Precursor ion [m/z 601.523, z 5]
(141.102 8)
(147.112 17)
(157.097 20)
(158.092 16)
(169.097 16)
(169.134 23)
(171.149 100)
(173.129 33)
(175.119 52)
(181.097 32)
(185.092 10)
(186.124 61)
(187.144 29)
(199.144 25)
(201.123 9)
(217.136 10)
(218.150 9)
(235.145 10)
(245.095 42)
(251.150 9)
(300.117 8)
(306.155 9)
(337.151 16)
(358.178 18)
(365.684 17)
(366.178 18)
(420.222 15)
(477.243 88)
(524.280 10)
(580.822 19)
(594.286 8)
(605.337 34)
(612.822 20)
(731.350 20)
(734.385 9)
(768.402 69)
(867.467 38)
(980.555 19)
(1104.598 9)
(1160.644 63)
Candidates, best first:
1. VVQGKEPAHLMSLFGGKPM(ox)IVYKGGTSR	0.85
Molecular formula: C134H219N37O37S2 | Calculated monoisotopic mass: 3002.5834 Da | Bond coverage: 9 of 27 | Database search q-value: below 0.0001 | Protein: Gelsolin (GSN, Q28372) | Location: 475-502 | Protein's organism: Equus caballus | Order taken from the database: Q3-K17, P18-M19, G25-S27
Explained peaks: 175.119 (y1+), 420.222 (y4+), 477.243 (y5+), 605.337 (y6+), 768.402 (y7+), 867.467 (y8+), 980.555 (y9+), 612.822 (y11++), 199.144 (b2+), 158.092 (y1-NH3+), 1160.644 (y11-CH4SO+), 580.822 (y11-CH4SO++), 171.149 (a2+), 141.102 (internal-PA-CO), 169.097 (internal-PA), 173.129 (internal-SL-CO), 186.124 (internal-GK), 201.123 (internal-SL), 245.095 (internal-PM(ox)), 251.150 (internal-HL), 306.155 (internal-PAH), 358.178 (internal-PM(ox)I)

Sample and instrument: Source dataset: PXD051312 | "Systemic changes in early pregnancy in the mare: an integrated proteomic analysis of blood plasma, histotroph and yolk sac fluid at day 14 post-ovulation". Material from Equus caballus was analysed. The study examines systemic proteome changes in early equine pregnancy by comparing blood plasma from pregnant and non-pregnant Thoroughbred mares at day 14 after ovulation. Plasma results were aligned with proteomes of uterine fluid (histotroph) and conceptus yolk sac fluid from 14-day pregnant mares. The digest was prepared with trypsin. Acquired with HCD fragmentation.